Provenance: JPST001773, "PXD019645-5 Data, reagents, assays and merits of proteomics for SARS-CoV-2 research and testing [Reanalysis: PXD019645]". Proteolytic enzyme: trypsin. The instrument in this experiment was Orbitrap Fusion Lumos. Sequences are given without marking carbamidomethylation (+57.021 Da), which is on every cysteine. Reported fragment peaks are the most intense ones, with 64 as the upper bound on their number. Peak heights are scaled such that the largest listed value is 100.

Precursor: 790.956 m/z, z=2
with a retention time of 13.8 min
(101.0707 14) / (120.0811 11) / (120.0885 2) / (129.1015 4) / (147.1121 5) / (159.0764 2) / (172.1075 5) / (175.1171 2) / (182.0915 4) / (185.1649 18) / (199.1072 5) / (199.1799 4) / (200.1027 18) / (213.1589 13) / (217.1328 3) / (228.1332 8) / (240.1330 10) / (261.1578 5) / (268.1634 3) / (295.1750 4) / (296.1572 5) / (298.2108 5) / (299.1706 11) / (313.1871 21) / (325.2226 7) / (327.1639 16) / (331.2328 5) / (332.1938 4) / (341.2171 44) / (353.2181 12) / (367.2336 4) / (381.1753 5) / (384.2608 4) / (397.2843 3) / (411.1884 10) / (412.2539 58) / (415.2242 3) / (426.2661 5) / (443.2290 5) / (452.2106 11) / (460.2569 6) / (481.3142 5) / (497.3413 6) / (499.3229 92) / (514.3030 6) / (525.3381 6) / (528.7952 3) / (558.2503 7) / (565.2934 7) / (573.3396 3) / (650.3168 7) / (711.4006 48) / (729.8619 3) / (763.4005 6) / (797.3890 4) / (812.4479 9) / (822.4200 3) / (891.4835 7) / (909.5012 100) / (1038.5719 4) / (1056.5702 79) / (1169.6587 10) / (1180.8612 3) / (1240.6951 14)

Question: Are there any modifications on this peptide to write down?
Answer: No, nothing to report.

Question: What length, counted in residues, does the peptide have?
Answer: 15 residues long.

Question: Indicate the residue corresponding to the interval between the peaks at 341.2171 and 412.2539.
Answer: The peaks are 71.0368 apart, matching alanine (A) with residue mass 71.0371.

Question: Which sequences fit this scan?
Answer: LVQAIFPTPDPAALK
P(correct): 99%

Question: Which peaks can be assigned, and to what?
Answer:
imm(Q)	101.0707
imm(F)	120.0811
y1-H2O	129.1015
y1	147.1121
internal-QA-CO	172.1075
a2	185.1649
internal-PT	199.1072
internal-QA	200.1027
b2	213.1589
internal-VQ	228.1332
internal-PAA	240.1330
internal-IF	261.1578
internal-PTP	296.1572
internal-VQA	299.1706
internal-QAI	313.1871
y3	331.2328
internal-AIF	332.1938
b3	341.2171
internal-PAAL	353.2181
internal-PDPA	381.1753
y4-H2O	384.2608
internal-PTPD	411.1884
b4	412.2539
internal-FPTP	443.2290
internal-PDPAA	452.2106
internal-QAIF	460.2569
a5	497.3413
y5	499.3229
b5	525.3381
internal-PDPAAL	565.2934
y7	711.4006
y8	812.4479
y9-H2O	891.4835
y9	909.5012
y10	1056.5702
y11	1169.6587
y12	1240.6951

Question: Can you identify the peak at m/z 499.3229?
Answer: Assignment for m/z 499.3229: y5, i.e. the last 5 residues (PAALK), charge 1+.

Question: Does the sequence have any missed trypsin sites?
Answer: None were missed.

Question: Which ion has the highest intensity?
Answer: The ion at m/z 909.5012 is y9, corresponding to the last 9 residues (PTPDPAALK), charge 1+.

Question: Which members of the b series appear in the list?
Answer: b2, b3, b4 and b5.